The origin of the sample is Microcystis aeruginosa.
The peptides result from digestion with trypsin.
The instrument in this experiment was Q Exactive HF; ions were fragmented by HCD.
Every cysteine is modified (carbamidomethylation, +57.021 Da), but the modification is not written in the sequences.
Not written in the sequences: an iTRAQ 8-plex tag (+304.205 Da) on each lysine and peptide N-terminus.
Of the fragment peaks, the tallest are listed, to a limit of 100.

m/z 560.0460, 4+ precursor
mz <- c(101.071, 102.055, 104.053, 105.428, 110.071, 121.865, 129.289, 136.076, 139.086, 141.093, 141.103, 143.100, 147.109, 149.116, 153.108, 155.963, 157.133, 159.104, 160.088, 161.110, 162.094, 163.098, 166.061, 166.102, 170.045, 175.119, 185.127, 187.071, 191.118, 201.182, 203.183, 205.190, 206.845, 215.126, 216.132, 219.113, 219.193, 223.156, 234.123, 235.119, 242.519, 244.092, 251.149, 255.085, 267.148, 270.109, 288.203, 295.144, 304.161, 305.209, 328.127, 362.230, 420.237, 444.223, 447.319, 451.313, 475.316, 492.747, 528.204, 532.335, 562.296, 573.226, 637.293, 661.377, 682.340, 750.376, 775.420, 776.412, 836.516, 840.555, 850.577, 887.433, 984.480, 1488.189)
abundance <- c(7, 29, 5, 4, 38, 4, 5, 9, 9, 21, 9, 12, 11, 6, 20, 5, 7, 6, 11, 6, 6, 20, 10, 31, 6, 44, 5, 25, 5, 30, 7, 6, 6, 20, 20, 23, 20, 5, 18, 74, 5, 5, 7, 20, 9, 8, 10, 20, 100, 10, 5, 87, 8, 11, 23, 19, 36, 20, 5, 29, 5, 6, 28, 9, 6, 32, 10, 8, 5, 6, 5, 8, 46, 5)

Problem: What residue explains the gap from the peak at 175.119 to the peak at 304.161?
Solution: The gap comes to 129.042. The residue that fits is glutamate (E), residue mass 129.043.

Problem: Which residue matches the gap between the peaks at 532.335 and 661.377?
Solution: The distance between the peaks is 129.042, which fits the residue mass of glutamate (E), 129.043.

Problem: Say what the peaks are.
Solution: imm. E 102.055 | imm. H 110.071 | AL-CO internal 157.133 | y1+ 175.119 | AL internal 185.127 | GE internal 187.071 | FA-CO internal 191.118 | FA internal 219.113 | HL-CO internal 223.156 | PH internal 235.119 | EN internal 244.092 | HL internal 251.149 | FF-CO internal 267.148 | FF internal 295.144 | y2+ 304.161 | cleaved tag 305.209 | b1+ 362.230 | y7++ 444.223 | a2+ 447.319 | b2+ 475.316 | y8++ 492.747 | b3+ 532.335 | y5+ 637.293 | b4+ 661.377 | y6+ 750.376 | b5+ 775.420 | y7+ 887.433 | y8+ 984.480

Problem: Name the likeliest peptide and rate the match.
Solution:
- GLGENFFALPHLFADER	99%

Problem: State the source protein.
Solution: 4-alpha-glucanotransferase (MAE_17790, B0JWC1), residues 640 to 656.

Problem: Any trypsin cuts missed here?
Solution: Zero.